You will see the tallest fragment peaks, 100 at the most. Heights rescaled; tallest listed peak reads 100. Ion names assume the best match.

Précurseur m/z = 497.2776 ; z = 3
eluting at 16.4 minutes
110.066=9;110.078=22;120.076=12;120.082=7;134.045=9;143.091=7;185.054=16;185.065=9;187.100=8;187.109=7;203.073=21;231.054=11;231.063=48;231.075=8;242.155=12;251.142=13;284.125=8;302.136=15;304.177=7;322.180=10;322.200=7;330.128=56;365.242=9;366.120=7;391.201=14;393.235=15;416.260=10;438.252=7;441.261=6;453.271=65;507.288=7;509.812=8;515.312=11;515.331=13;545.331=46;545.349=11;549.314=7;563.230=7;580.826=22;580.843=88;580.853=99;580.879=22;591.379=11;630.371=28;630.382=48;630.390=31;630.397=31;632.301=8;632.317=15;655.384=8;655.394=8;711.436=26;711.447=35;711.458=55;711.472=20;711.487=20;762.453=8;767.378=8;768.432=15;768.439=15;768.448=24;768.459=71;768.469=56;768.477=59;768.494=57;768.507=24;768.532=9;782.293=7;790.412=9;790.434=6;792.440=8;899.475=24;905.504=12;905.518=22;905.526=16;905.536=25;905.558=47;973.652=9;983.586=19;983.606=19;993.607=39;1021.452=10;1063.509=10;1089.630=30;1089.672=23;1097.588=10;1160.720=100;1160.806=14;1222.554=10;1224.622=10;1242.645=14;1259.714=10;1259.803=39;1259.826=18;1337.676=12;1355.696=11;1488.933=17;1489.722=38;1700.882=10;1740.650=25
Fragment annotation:
- 416.260: y3+
- 515.331: y4+
- 711.447: y6+
- 768.469: y7+
- 905.536: y8+
- 453.271: y8++
- 509.812: y9++
- 1089.672: y10+
- 545.331: y10++
- 580.853: y11++
- 630.382: y12++
- 231.063: b2+
- 330.128: b3+
- 302.136: a3+
Candidates, best first:
1. DDVAALHGPVVRQL [99%]
PTMs: none; Chemical formula: C65H108N20O20; Calculated monoisotopic mass: 1488.8049 Da; Precursor mass error: +4.1 ppm; Cleavages seen: 9 of 13; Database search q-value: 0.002; Protein: L-amino-acid oxidase (IL4I1, Q96RQ9); Location: 421-434; Measured neutral mass: 1488.811 Da; Order taken from the database: P9-V10, R12-L14

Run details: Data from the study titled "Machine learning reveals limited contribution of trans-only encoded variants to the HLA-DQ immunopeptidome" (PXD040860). Sample origin: Homo sapiens. Sample conditions: run type: fraction series; strain: IHW09004; material: HLA-homozygous B lymphoblastoid cells; medium: RPMI with 15% fetal bovine serum and sodium pyruvate; extract: HLA-DQ-bound peptides (SPVL3 antibody affinity eluate); fraction: RP-HPLC fraction 20. Enzyme field: none; sample not digested. What were the spectra measured on? TripleTOF 5600.